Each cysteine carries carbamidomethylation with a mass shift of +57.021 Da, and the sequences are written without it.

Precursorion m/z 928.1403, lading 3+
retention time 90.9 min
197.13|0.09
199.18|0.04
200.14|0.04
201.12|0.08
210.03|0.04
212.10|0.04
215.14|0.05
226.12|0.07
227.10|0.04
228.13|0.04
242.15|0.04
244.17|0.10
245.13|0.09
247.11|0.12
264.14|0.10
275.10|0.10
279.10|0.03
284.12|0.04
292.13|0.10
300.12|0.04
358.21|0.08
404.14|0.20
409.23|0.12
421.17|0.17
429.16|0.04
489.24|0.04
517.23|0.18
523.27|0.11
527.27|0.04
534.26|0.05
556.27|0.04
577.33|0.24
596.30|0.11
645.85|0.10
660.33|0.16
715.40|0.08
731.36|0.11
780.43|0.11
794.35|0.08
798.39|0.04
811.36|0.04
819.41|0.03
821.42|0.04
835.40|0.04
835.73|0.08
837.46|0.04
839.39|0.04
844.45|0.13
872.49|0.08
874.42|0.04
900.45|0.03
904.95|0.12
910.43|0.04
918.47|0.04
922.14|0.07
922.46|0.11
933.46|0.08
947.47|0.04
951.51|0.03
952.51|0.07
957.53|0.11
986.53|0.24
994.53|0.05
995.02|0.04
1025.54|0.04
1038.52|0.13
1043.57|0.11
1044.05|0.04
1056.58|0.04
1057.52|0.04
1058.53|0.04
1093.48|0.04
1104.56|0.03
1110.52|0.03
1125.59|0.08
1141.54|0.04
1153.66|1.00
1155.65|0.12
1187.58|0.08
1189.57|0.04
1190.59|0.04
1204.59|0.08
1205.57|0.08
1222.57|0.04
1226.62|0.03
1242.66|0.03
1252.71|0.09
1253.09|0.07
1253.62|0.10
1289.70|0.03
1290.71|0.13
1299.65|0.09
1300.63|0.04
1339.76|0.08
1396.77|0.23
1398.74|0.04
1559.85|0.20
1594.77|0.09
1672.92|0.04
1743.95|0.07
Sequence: QYELYNPMALYGSVPVLLAHNPHR (very high)
Modifications: none
Error: -2.5 ppm
Bond coverage: 17 of 23
Protein: Neutral alpha-glucosidase AB (GANAB, Q14697)
Location: 286-309
Organism: Homo sapiens
Order taken from the database: Q1-Y2, P7-M8, S13-V14, P15-V16, P22-R24
Peaks accounted for: int(VP) at 197.13, int(NP) at 212.10, a(2) at 264.14, b(2)-NH3 at 275.10, b(2) at 292.13, b(3)-NH3 at 404.14, y(3) at 409.23, b(3) at 421.17, b(4)-NH3 at 517.23, y(4) at 523.27, b(4) at 534.26, y(10)(2+) at 577.33, y(5) at 660.33, y(6) at 731.36, y(14)(2+) at 780.43, b(6) at 811.36, y(7) at 844.45, y(16)(2+) at 872.49, precursor-H2O(3+) at 922.14, precursor-NH3(3+) at 922.46, y(8) at 957.53, y(18)(2+) at 986.53, y(19)(2+) at 1043.57, y(10) at 1153.66, b(10)-H2O at 1205.57, y(12) at 1339.76, y(13) at 1396.77, y(14) at 1559.85, y(15) at 1672.92, y(16) at 1743.95

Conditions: Species of origin: Homo sapiens. Conditions of this sample: material: lung tissue; clinical group: lung adenocarcinoma tumor; method: nanoLC-MS/MS, Q Exactive Plus, data-dependent, label-free. The spectra were recorded with HCD fragmentation.